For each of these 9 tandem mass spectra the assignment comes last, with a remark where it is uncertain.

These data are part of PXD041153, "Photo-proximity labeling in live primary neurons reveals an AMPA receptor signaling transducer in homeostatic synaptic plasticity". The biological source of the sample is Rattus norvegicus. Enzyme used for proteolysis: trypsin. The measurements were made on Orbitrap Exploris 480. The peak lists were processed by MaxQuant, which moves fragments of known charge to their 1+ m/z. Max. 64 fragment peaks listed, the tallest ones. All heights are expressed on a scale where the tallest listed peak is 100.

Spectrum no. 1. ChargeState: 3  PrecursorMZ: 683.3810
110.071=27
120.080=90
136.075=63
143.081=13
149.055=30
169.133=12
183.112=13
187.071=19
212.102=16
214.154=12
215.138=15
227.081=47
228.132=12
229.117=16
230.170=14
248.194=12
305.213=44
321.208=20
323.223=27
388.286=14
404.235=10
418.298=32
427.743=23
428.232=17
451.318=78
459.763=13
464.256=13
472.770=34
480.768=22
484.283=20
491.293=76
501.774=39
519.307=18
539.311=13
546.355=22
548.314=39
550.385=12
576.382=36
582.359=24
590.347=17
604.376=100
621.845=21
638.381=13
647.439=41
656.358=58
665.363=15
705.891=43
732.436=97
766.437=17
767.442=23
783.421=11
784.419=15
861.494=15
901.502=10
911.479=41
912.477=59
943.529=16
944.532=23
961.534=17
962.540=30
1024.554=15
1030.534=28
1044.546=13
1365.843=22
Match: unidentified

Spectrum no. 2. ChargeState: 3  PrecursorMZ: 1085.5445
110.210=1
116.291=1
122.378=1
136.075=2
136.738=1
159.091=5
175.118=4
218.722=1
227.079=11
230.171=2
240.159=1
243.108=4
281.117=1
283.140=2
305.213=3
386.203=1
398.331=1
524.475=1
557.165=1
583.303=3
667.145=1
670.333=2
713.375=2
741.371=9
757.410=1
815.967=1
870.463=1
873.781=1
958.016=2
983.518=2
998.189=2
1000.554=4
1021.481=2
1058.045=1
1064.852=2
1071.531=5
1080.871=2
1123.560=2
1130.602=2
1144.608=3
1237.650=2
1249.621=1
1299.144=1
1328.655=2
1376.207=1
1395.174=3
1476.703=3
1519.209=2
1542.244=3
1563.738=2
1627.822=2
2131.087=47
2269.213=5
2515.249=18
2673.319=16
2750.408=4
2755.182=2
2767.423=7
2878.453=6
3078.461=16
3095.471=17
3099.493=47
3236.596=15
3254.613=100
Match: unknown

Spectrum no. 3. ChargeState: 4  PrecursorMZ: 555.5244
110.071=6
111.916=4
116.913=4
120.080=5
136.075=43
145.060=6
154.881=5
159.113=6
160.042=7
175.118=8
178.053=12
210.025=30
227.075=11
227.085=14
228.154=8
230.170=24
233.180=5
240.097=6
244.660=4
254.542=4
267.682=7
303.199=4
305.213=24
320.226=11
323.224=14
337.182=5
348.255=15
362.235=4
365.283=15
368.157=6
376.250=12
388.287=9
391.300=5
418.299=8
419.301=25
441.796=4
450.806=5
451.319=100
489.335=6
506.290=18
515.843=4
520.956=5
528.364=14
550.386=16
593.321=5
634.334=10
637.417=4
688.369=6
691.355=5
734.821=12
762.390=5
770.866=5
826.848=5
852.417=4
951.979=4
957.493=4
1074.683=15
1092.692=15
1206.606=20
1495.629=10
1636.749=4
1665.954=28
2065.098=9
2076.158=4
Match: not identified

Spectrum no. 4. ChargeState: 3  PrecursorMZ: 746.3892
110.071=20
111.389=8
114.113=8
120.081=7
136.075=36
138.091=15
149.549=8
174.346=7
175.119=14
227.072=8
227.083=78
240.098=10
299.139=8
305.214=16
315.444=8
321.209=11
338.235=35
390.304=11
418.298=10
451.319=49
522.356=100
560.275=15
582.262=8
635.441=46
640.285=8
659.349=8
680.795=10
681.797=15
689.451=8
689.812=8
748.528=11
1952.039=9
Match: no peptide assigned

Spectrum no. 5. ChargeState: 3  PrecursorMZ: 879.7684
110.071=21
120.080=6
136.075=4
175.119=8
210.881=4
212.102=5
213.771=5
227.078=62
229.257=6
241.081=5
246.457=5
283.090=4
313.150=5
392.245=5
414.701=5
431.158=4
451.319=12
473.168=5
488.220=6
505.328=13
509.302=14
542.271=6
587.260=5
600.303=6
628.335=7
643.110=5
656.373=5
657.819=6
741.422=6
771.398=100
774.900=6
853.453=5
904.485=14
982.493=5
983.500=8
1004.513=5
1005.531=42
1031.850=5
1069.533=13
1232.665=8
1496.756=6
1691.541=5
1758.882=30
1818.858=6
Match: (+304.21)-GFFDPNTEENLTYLQLM(+15.99)ER (likely)
Ions assigned: 120.080 immonium F, 136.075 immonium Y, 175.119 y1, 313.150 internal PNT, 509.302 b2, 656.373 b3, 741.422 y6-CH4SO, 771.398 b4, 904.485 y7-CH4SO, 982.493 b6, 1005.531 y8-CH4SO, 1069.533 y8, 1232.665 y10-CH4SO

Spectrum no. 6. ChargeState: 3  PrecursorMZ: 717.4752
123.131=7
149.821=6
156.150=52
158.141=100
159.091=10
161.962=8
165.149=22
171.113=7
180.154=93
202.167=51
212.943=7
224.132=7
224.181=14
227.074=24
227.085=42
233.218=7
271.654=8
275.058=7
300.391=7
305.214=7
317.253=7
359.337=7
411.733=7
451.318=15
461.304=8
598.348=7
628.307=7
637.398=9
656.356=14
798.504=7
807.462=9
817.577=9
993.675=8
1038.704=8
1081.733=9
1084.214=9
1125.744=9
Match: unidentified

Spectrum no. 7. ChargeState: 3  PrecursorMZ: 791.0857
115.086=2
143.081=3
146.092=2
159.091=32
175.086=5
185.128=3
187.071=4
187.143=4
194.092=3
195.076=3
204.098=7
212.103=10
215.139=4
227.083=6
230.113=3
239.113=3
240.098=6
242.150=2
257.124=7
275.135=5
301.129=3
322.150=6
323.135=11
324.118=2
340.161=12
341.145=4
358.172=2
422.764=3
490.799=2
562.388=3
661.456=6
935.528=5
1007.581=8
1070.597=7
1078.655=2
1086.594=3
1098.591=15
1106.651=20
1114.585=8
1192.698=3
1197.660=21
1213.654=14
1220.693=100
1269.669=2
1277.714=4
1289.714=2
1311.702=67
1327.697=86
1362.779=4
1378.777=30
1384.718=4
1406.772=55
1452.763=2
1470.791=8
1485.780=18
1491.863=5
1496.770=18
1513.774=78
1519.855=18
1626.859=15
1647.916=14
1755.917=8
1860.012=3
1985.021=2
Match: (+304.21)-QATGLAGTTATGPRLDPGATPN (toss-up) or (+304.21)-RTRSC(+57.02)SSASSVSGGQSVLIGA (long shot)
The fragments do not clearly separate these candidates.
Ions assigned, taking the likeliest candidate: 212.103 y2-H2O, 230.113 y2, 1277.714 b11

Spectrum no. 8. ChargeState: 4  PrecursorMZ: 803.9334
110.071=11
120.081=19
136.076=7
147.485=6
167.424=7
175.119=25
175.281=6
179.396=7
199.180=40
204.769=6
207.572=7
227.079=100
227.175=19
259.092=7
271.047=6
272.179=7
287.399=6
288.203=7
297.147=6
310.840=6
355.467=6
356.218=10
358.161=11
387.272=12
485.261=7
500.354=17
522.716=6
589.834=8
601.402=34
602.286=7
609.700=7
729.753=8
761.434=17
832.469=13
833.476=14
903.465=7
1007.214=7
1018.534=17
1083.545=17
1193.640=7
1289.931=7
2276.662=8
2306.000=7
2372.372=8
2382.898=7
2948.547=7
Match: not identified

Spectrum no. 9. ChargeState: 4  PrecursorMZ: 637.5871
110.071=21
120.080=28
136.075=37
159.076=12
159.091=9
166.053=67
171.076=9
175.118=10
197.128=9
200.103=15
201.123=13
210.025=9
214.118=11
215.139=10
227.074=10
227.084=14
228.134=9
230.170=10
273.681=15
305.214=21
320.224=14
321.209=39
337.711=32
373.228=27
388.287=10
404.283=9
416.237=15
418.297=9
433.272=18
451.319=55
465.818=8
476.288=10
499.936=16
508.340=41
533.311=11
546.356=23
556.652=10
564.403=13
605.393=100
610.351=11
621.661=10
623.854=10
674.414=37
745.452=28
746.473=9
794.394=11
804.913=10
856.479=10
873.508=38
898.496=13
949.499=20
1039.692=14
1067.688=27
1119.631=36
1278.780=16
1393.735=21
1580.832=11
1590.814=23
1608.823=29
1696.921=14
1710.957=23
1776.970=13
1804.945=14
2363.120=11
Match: (+304.21)-IQQWQQSPC(+57.02)IAEEHGK(+304.21) (likely)
Ions assigned: 110.071 immonium H, 159.091 immonium W, 305.214 cleaved tag, 418.297 b1, 451.319 y1, 508.340 y2, 546.356 b2, 674.414 b3